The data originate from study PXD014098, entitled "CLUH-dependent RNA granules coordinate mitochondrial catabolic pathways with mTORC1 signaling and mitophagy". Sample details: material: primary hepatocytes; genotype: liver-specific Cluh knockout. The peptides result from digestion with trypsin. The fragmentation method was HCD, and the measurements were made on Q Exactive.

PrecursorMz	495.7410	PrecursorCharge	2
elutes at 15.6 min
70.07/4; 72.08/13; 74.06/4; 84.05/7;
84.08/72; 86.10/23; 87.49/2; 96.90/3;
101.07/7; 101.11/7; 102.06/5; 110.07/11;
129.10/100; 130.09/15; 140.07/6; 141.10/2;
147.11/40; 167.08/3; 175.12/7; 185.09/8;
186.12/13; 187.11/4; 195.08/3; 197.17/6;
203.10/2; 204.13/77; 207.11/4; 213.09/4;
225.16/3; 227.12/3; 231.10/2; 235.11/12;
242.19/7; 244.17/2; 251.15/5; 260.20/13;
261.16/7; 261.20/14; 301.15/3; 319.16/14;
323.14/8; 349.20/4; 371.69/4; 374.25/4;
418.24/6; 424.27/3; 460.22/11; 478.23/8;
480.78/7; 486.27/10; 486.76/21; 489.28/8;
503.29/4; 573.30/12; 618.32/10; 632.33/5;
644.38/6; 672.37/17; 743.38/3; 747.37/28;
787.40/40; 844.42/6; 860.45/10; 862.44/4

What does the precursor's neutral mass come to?
From (m/z − 1.00728) × 2 we get 989.467 Da.

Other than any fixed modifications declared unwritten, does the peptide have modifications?
Modifications to report: none.

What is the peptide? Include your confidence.
ETQEELNK
P(correct): 99%

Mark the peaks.
129.10: y1-H2O
84.08: K-NH3 immonium
147.11: y1
86.10: L/I immonium
130.09: y1-NH3
486.27: y4-NH3
261.16: y2
101.07: Q immonium
84.05: E-H2O immonium
101.11: K immonium
844.42: y7-NH3
632.33: y5
102.06: a1
374.25: y3
371.69: y6-H2O++
213.09: b2-H2O
503.29: y4
74.06: T immonium
231.10: b2
203.10: a2

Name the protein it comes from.
Golgin subfamily A member 5 (Golga5, Q9QYE6), residues 252 to 259.

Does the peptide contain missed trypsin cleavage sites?
No, none.

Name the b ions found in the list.
b2.

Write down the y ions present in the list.
y1, y2, y3, y4 and y5.